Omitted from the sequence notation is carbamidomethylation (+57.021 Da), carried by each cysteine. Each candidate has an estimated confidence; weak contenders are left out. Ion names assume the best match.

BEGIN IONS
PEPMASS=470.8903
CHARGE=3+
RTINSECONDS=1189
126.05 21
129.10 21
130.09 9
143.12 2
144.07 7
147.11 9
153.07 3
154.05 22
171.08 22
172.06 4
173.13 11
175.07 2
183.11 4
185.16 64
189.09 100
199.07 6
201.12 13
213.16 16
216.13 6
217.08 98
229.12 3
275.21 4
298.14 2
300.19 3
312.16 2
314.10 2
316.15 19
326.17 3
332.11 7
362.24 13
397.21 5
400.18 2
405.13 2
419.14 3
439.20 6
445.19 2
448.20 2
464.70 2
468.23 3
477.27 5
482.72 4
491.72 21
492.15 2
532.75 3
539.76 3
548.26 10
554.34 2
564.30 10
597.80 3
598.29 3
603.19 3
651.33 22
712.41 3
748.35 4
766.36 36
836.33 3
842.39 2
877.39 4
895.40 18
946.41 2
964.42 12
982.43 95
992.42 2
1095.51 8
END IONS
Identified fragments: 129.10 (y1-H2O+); 130.09 (y1-NH3+); 147.11 (y1+); 173.13 (IS-CO internal); 175.07 (SS internal); 183.11 (IS-H2O internal); 185.16 (VI-CO internal); 189.09 (a2+); 199.07 (b2-H2O+); 201.12 (IS internal); 213.16 (VI internal); 216.13 (SK internal); 217.08 (b2+); 229.12 (EV internal); 275.21 (y2+); 298.14 (b3-H2O+); 300.19 (VIS internal); 314.10 (SED-H2O internal); 316.15 (b3+); 326.17 (y6++); 332.11 (SED internal); 362.24 (y3+); 405.13 (DSSD internal); 419.14 (SEDS internal); 439.20 (y8-H2O++); 445.19 (ISED internal); 448.20 (y8++); 477.27 (y4+); 482.72 (y9-H2O++); 491.72 (y9++); 548.26 (y10++); 564.30 (y5+); 597.80 (y11++); 598.29 (y11++ isotope); 651.33 (y6+); 748.35 (y7-H2O+); 766.36 (y7+); 877.39 (y8-H2O+); 895.40 (y8+); 964.42 (y9-H2O+); 982.43 (y9+); 1095.51 (y10+)
Best candidate: SEVISEDSSDSKK
Assignment confidence: secure, 99%
PTMs: none; Error: -2.2 ppm; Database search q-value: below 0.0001

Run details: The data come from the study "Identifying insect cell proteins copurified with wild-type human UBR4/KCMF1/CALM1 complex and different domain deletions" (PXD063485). Material from Trichoplusia ni was analysed. The sample: strain: High Five cells; material: purified recombinant human UBR4/KCMF1/CALM1 complex with copurified insect proteins; extract: HisTrap affinity and size-exclusion purification. Cleavage enzyme: trypsin. Note that the data were acquired on Orbitrap Exploris 480 with HCD fragmentation.